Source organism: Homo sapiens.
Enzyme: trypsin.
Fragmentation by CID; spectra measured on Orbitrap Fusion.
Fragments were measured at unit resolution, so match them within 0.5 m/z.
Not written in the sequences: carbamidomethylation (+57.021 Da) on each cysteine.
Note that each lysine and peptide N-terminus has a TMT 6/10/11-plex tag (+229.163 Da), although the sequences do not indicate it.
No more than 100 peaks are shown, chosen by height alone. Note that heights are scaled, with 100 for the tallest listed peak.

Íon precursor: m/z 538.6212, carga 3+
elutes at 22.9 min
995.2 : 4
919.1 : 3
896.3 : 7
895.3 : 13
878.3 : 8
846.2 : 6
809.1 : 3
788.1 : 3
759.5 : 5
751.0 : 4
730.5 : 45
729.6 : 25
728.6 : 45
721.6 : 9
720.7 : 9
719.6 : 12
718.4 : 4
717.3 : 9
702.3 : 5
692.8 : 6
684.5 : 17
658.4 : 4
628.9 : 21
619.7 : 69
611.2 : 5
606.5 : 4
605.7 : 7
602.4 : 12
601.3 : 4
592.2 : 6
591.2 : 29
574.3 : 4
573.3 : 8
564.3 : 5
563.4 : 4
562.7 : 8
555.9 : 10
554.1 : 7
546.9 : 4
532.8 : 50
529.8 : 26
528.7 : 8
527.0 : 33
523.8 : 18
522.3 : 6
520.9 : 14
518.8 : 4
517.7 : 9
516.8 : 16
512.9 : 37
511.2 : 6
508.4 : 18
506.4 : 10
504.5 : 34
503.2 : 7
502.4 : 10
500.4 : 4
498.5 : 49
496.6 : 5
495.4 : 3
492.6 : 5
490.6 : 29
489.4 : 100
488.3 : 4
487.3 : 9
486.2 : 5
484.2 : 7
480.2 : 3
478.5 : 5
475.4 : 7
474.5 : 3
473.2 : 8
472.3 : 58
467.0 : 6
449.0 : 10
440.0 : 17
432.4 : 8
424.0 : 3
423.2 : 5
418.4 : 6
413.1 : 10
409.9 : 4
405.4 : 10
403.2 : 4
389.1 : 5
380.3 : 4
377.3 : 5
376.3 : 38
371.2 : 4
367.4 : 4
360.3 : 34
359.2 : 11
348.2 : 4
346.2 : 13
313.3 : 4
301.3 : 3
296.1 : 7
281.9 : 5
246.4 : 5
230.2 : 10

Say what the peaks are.
376.3 is y1 +K; 504.5 is y2 +Q; 591.2 is y3 +S; 895.3 is y6 +GSC; 512.9 is y7++ +E; 360.3 is b4++; 432.4 is b6++ +GS; 555.9 is b8++ +CS; 619.7 is b9++ +Q; 359.2 is y1-NH3; 487.3 is y2-NH3; 532.8 is parent-H2O+++; 377.3 is y1 isotope; 488.3 is y2-NH3 isotope; 592.2 is y3 isotope; 896.3 is y6 isotope

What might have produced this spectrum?
RGFEGSCSQK
Probability correct: 99%
Alternative assignments: none

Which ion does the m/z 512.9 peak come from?
The ion y7++ gives the peak at m/z 512.9; it corresponds to the last 7 residues (EGSCSQK), charge 2+.

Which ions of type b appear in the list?
b4, b6, b8 and b9.

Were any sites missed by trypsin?
1 missed: after R1.

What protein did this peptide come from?
17S U2 SnRNP complex component HTATSF1 (HTATSF1, O43719), residues 474 to 483.